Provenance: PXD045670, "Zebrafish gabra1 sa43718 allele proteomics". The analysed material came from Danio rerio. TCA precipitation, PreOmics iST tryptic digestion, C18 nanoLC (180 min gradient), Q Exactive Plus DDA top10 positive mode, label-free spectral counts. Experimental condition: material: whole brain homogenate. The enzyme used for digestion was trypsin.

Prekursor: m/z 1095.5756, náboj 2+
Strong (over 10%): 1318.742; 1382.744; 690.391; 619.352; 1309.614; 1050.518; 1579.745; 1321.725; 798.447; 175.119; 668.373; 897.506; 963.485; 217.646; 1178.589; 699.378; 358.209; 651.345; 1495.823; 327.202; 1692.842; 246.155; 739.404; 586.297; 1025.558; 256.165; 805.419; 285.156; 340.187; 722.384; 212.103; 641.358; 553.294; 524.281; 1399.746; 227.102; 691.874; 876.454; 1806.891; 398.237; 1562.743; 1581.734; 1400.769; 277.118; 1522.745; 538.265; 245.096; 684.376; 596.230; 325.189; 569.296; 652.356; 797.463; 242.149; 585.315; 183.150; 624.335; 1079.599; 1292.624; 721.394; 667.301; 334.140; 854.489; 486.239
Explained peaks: y(3) +PNK (358.21) | y(5) +NN (586.30) | y(6) +I (699.38) | y(7) +V (798.45) | y(8) +V (897.51) | y(9) +Q (1025.56) | y(12) +PM[Oxidation]L (1382.74) | y(12)^2 (691.87) | y(13) +L (1495.82) | y(12)-CH4SO (1318.74)
Putative IDs:
1. VDFEGFLPM[Oxidation]LQVVINNPNK (prob. 0.90)
Elemental formula: C100H156N24O29S | Matched intensity: 25% | Bond coverage: 8 of 18 | Protein's organism: Danio rerio | Residues the ladder does not order: V1-F6, P8-L10, P17-K19